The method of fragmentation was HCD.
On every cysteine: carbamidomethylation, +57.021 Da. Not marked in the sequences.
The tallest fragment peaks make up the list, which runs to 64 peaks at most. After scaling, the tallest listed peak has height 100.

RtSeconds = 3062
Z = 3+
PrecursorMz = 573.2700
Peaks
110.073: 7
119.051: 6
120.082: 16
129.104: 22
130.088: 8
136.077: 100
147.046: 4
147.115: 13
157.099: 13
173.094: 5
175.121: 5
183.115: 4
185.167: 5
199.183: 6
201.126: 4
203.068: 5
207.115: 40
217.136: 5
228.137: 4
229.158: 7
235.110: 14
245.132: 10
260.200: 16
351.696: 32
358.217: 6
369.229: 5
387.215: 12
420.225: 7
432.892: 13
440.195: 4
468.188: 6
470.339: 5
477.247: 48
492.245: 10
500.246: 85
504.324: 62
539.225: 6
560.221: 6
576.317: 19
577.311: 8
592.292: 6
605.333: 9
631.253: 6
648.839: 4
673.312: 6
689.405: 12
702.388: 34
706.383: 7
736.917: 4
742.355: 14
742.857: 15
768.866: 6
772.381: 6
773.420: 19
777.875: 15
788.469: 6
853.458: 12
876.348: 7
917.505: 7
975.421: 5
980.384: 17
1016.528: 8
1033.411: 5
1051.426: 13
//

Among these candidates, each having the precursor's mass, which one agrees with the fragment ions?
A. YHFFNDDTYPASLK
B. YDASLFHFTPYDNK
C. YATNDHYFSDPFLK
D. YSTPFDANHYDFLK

The answer is YATNDHYFSDPFLK, option C. b and y ion matches: 3 for A, 2 for B, 9 for C and 3 for D.

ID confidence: 0.99
Peak assignments:
- Imm-Y, 136.077
- y8-NH3++, 500.246
- y4, 504.324
- a2, 207.115
- y1-H2O, 129.104
- y2, 260.200
- Imm-F, 120.082
- y13++, 777.875
- y12++ M+1, 742.857
- y12++, 742.355
- b2, 235.110
- y1, 147.115
- y7, 853.458
- internal PF, 245.132
- y8, 1016.528
- y1-NH3, 130.088
- y6, 706.383
- Imm-H, 110.073
- internal PFL, 358.217
- y13-H2O++, 768.866
- internal TNDH, 468.188
- internal SD, 203.068
- internal AT, 173.094
- internal PF-CO, 217.136